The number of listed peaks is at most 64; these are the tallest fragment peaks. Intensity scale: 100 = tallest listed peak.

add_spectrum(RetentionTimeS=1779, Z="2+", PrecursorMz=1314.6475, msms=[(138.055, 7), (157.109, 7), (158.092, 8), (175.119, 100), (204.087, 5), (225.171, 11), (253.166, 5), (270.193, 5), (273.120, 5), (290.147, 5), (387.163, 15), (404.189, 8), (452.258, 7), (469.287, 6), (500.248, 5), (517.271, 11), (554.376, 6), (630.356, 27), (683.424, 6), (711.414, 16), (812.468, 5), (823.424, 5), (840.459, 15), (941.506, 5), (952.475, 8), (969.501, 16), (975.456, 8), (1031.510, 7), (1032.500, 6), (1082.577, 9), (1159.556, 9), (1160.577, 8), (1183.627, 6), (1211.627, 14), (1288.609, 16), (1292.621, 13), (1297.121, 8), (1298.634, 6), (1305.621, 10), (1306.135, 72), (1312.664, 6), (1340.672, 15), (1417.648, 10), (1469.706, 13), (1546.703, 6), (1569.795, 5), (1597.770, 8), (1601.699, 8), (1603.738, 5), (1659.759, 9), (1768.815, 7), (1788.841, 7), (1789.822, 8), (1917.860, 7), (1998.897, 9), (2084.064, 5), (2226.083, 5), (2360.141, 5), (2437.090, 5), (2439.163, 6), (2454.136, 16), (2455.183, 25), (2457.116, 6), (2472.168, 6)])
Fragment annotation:
mz,ion
157.109,y1-H2O+
158.092,y1-NH3+
175.119,y1+
253.166,b2-NH3+
270.193,b2+
273.120,y2-NH3+
290.147,y2+
387.163,y3-NH3+
404.189,y3+
452.258,b4-NH3+
469.287,b4+
500.248,y4-NH3+
517.271,y4+
630.356,y5+
683.424,a6+
711.414,b6+
823.424,b7-NH3+
840.459,b7+
941.506,a8+
952.475,b8-NH3+
969.501,b8+
1031.510,y9+
1082.577,b9+
1159.556,y10+
1183.627,a10+
1211.627,b10+
1288.609,y11+
1305.621,parent-H2O++
1306.135,parent-NH3++
1312.664,a11+
1340.672,b11+
1417.648,y12+
1469.706,b12+
1546.703,y13+
1597.770,b13+
1659.759,y14+
1768.815,b15+
1788.841,y15+
1917.860,y16+
1998.897,b17+
2454.136,b21+
2455.183,y21-NH3+
2472.168,y21+
Suggested sequence: RIAQLEEELEEEQGNTELINDR
Probability: 99%
Molecular formula: C108H178N32O44
Calculated monoisotopic mass: 2627.2675 Da
Precursor error: +4.9 ppm
Intensity explained: 80%
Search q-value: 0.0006
From protein: Myosin-9 (MYH9, P35579)
Residues: 1730-1751
Peptide ends: one end was not made by the enzyme
Order not fixed by the main ion series: A3-Q4, L5-E6, G14-N15, T16-E17

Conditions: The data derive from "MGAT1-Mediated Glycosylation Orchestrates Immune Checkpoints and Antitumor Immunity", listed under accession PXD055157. Taxon: Homo sapiens. NP-40 lysis, anti-Flag M2 immunopurification, 3×Flag peptide elution, on-bead LysC/trypsin digestion, HLB desalting; Evosep LC on CSH C18 column, Q Exactive Plus DDA (top 20, HCD). The sample: strain: MDA-MB-468; material: cell lysate; extract: anti-Flag immunopurification, on-bead digest. Proteins were cut into peptides with trypsin. Instrument and fragmentation method: Q Exactive Plus, HCD.